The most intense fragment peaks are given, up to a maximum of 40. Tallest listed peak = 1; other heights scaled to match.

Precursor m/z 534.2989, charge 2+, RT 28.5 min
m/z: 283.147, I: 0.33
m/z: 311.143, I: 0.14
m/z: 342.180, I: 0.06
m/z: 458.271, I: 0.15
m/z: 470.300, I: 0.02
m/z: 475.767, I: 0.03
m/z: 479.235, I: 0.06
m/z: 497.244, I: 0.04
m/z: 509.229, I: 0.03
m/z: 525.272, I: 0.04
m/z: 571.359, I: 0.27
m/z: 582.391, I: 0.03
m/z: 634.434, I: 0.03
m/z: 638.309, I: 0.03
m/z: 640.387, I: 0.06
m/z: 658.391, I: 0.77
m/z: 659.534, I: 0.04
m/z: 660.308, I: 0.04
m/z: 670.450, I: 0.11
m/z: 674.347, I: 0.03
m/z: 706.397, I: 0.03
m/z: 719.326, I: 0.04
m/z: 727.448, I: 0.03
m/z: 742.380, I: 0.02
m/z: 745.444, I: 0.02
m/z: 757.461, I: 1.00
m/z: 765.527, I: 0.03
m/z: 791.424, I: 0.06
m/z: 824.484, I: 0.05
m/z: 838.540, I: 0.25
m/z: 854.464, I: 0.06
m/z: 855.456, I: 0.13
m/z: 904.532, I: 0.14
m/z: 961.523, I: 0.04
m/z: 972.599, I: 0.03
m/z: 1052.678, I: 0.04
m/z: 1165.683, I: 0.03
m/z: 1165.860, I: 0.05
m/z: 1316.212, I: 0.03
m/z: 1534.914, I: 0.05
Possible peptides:
1. YFVSIVPSR (confidence 99%)
Chemical formula: C51H78N12O13
Error: +2.0 ppm
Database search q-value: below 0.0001
Precursor neutral mass: 1066.583 Da
Residues whose order the peaks leave open: V6-R9
Matched peaks: {"a2": 283.147, "b2": 311.143, "y3-NH3": 342.180, "y4": 458.271, "b4-H2O": 479.235, "b4": 497.244, "y5": 571.359, "y6-H2O": 640.387, "y6": 658.391, "y7": 757.461, "y8": 904.532}

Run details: This sample is of Phytophthora nicotianae origin. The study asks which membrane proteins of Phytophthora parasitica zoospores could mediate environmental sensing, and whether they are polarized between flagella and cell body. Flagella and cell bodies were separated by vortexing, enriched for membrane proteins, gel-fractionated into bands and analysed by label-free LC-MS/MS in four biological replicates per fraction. Sample details: material: zoospore flagella membrane fraction; time: zoospore stage; medium: V8 liquid medium, then 2% water agar for 7 days, zoospores released in water; extract: membrane-enriched (Mem-PER), SDS-PAGE gel band in-gel tryptic digest. The peptides result from digestion with trypsin. The mass spectrometer used for acquisition was timsTOF Pro.